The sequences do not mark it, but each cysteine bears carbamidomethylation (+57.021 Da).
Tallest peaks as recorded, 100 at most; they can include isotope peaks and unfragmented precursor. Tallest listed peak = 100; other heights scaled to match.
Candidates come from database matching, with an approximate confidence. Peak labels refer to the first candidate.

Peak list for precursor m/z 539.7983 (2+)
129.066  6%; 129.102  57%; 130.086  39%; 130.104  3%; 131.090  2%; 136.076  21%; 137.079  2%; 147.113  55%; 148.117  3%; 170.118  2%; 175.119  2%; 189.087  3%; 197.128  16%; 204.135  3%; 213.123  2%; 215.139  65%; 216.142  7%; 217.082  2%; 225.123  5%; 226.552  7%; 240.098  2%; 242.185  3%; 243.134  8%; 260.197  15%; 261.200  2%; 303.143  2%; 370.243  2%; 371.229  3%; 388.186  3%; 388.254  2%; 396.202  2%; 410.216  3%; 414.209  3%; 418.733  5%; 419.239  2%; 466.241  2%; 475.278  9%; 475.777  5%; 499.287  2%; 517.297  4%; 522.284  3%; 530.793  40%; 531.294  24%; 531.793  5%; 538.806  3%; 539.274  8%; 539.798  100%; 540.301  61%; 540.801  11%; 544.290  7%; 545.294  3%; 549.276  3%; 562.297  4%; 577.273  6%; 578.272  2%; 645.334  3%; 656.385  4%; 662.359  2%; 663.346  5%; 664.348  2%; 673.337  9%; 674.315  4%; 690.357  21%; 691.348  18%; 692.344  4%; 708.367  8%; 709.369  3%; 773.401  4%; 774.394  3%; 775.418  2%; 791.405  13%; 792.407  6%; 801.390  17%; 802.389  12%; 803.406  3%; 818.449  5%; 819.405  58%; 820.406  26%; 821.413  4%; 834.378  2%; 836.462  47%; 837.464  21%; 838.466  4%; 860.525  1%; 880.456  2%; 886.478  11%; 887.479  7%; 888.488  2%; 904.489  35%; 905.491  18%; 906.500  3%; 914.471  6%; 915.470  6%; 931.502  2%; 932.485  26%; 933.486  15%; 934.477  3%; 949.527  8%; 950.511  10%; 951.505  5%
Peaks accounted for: 129.102 = y(1)-H2O, 130.086 = y(1)-NH3, 130.104 = y(1)-H2O M+1, 131.090 = y(1)-NH3 M+1, 136.076 = Y immonium, 137.079 = Y immonium M+1, 147.113 = y(1), 148.117 = y(1) M+1, 215.139 = a(2), 216.142 = a(2) M+1, 225.123 = b(2)-H2O, 242.185 = y(2)-H2O, 243.134 = b(2), 260.197 = y(2), 261.200 = y(2) M+1, 370.243 = y(3)-H2O, 371.229 = y(3)-NH3, 388.186 = b(3)-H2O, 388.254 = y(3), 396.202 = int REQ-H2O, 410.216 = y(6)-NH3(2+), 414.209 = int REQ, 418.733 = y(6)(2+), 419.239 = y(6)(2+) M+1, 475.278 = y(7)(2+), 475.777 = y(7)(2+) M+1, 499.287 = y(4)-H2O, 517.297 = y(4), 530.793 = parent-H2O(2+), 531.294 = parent-H2O(2+) M+1, 531.793 = parent-H2O(2+) M+2, 539.798 = parent(2+), 540.301 = parent(2+) M+1, 540.801 = parent(2+) M+2, 544.290 = b(4)-H2O, 545.294 = b(4)-H2O M+1, 562.297 = b(4), 577.273 = int YREQ, 578.272 = int YREQ M+1, 663.346 = a(5), 664.348 = a(5) M+1, 673.337 = b(5)-H2O, 674.315 = b(5)-NH3, 691.348 = b(5), 791.405 = a(6), 792.407 = a(6) M+1, 801.390 = b(6)-H2O, 802.389 = b(6)-H2O M+1, 818.449 = y(6)-H2O, 819.405 = b(6), 820.406 = b(6) M+1, 821.413 = b(6) M+2, 836.462 = y(6), 837.464 = y(6) M+1, 838.466 = y(6) M+2, 904.489 = a(7), 905.491 = a(7) M+1, 906.500 = a(7) M+2, 914.471 = b(7)-H2O, 915.470 = b(7)-H2O M+1, 932.485 = b(7), 933.486 = b(7) M+1
Suggested sequence: EIYREQLK
P(correct): 99%
Modifications: none
Formula: C48H79N13O15
Matched intensity: 84%
Bonds covered: 6 of 7
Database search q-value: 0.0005
Protein match: Elongation factor Ts (tsf, H9UB54)
Protein positions: 124-131

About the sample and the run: The biological source of the sample is Fervidobacterium pennivorans DSM 9078. The sample: strain: DSM 9078; genome: CP003260. The enzyme used for digestion was trypsin. The instrument in this experiment was Orbitrap Exploris 480.